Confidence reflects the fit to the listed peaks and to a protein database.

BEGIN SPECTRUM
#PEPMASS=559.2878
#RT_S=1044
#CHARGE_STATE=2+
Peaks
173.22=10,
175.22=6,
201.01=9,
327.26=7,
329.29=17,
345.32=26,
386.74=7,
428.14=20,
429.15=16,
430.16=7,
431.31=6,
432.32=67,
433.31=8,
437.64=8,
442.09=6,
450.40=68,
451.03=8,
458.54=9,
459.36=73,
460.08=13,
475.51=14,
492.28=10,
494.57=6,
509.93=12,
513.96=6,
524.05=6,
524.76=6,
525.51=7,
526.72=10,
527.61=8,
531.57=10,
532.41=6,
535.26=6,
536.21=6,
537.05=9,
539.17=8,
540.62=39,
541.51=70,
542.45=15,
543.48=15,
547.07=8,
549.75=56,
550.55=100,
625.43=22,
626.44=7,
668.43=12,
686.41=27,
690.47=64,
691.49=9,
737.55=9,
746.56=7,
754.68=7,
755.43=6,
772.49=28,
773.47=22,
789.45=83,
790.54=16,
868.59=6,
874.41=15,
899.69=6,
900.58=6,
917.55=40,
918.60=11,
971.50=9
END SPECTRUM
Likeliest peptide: SLQVEESPTK (0.98)
Modifications: none
Elemental formula: C47H80N12O19
Monoisotopic mass: 1116.5663 Da
Bonds covered: 6 of 9
Species: Magallana gigas
Measured neutral mass: 1116.561 Da
Order taken from the database: S1-L2, P8-T9
Peak identities: 173.22 a2 | 327.26 y3-H2O | 329.29 b3 | 345.32 y3 | 432.32 y4 | 433.31 y4 isotope | 459.36 y8 2+ | 550.55 parent-H2O 2+ | 668.43 b6-H2O | 686.41 b6 | 690.47 y6 | 691.49 y6 isotope | 772.49 y7-NH3 | 773.47 b7 | 789.45 y7 | 790.54 y7 isotope | 900.58 y8-NH3 | 917.55 y8 | 918.60 y8 isotope | 971.50 b9

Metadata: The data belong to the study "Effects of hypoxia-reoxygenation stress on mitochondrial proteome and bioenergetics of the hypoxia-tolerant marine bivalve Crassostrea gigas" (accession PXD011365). The sample analysed here came from Magallana gigas. Sample details: material: gill mitochondria. Enzymatic digestion was performed using trypsin. Frag. method: CID. Low-resolution MS/MS; allow 0.5 m/z on fragment masses.